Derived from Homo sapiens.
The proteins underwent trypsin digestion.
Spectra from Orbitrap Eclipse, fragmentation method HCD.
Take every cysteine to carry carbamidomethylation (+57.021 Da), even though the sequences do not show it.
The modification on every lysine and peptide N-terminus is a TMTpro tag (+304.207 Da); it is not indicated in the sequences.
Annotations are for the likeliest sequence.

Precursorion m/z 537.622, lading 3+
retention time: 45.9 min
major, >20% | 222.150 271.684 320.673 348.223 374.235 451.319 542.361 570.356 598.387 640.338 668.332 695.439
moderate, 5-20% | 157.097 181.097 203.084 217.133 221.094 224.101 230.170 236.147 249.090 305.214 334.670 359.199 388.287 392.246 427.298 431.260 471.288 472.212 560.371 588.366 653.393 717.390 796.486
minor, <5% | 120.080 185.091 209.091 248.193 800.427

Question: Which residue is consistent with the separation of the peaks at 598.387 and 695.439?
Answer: Delta = 97.052; match: proline (P) (residue mass 97.053).

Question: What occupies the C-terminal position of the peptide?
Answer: K, that is, lysine.

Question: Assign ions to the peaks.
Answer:
- y1 +K, 451.32
- y2 +F, 598.39
- y3 +P, 695.44
- y3++, 348.22
- y4 +T, 796.49
- b1 +S[+79.9663], 472.21
- b3 +PV, 668.33
- b2-H3PO4, 471.29
- b3-H3PO4, 570.36
- b4-H3PO4, 717.39
- a3, 640.34
- internal M[+15.9949]T-CO, 221.09
- internal M[+15.9949]T, 249.09
- Imm-F, 120.08
- cleaved tag, 305.21

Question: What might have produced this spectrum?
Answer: S[+79.9663]PVM[+15.9949]TPFK
Est. probability: 0.99
Competing matches: none in contention

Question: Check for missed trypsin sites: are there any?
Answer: There are none.